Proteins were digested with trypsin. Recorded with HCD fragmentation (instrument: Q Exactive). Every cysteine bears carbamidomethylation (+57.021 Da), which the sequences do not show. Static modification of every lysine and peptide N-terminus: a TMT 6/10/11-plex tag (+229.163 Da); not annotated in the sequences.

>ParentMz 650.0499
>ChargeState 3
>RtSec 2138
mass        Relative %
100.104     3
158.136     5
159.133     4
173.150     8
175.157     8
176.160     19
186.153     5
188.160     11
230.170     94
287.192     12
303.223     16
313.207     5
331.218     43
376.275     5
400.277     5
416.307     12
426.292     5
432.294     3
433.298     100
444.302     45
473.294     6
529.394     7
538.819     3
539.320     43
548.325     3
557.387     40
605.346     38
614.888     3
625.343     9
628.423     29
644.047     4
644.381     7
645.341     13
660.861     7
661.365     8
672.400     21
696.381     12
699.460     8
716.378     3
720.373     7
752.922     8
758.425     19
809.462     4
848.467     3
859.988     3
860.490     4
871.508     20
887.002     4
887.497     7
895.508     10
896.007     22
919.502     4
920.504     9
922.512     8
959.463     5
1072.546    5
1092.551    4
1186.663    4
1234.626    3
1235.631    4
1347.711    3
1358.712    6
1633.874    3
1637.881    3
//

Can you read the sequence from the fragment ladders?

Precursor m/z = 650.0499, charge = 3+, neutral mass = 1947.128 Da.

For the y series, read from the C-terminus and start from water plus a proton (19.018):
y1 376.275: +357.257 = K(+229.16)
y2 433.298: +57.023 = G
y3 548.325: +115.027 = D
y4 605.346: +57.021 = G
y5 720.373: +115.027 = D
From the final y ion to the whole peptide (MH+): 1227.76 = an unread stretch

From the N-terminus, the b series, with one proton (1.007) as its origin:
b1 331.218: +330.211 = T with the terminal +229.16
b2 444.302: +113.084 = L/I
b3 557.387: +113.085 = L/I
b4 628.423: +71.036 = A
b5 699.460: +71.037 = A
b7 871.508: +172.048 = possibly D + G (order not shown)

Joining the ladders at b 871.508 and y 720.373: 357.26 = K(+229.16)

Putting the steps together: TLLAA[gap 172.048]KDGDGK. This is not a full sequence. Each L may be isoleucine.

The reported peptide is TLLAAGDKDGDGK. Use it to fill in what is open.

172.048 = GD (calculated 172.048)
The peptide's calculated mass is 1947.125 Da.

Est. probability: 99%
Peak assignments:
376.275 → y1
433.298 → y2
548.325 → y3
605.346 → y4
720.373 → y5
539.320 → y6++
625.343 → y8++
660.861 → y9++
696.381 → y10++
752.922 → y11++
809.462 → y12++
331.218 → b1
444.302 → b2
557.387 → b3
628.423 → b4
699.460 → b5
871.508 → b7
614.888 → b8++
672.400 → b9++
758.425 → b11++
426.292 → b2-H2O
303.223 → a1
416.307 → a2
529.394 → a3
644.047 → parent-H2O+++
473.294 → int DK
645.341 → int GDKD
230.170 → intact tag
644.381 → parent-H2O+++ 13C
661.365 → y9++ 13C